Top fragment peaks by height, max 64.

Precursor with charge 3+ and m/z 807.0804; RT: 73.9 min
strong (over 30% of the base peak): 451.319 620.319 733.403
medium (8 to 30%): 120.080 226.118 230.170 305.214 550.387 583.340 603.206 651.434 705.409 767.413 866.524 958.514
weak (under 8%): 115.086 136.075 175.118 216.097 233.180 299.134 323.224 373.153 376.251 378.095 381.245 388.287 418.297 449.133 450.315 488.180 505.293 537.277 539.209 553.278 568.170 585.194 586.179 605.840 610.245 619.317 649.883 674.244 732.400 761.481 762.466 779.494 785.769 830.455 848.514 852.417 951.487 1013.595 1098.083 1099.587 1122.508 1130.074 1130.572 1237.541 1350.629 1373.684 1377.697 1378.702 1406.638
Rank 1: [+304.2071]-AEDIPQM[+15.9949]DDAFSQTVK[+304.2071] (confidence 99%)
Mods: a TMTpro tag on the N-terminus, oxidation on M7 and a TMTpro tag on K16; Chemical formula: C92[13C]14H169N21[15N]4O36S; Monoisotopic mass: 2418.2234 Da; Species: Homo sapiens
Ions assigned:
120.080 → imm. F
216.097 → SQ internal
226.118 → PQ internal
305.214 → whole tag
373.153 → PQM[+15.9949] internal
376.251 → b1
378.095 → M[+15.9949]DD internal
381.245 → y4-H2O++
449.133 → M[+15.9949]DDA internal
451.319 → y1
488.180 → PQM[+15.9949]D internal
505.293 → b2
550.387 → y2
603.206 → PQM[+15.9949]DD internal
620.319 → b3
651.434 → y3
674.244 → PQM[+15.9949]DDA internal
705.409 → a4
733.403 → b4
761.481 → y4-H2O
762.466 → y4-NH3
779.494 → y4
830.455 → b5
848.514 → y5-H2O
866.524 → y5
958.514 → b6
1013.595 → y6
1406.638 → b10

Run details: The analysed material came from Homo sapiens. The proteins were cleaved with trypsin. Spectra were acquired by HCD fragmentation; the instrument was Orbitrap Exploris 480.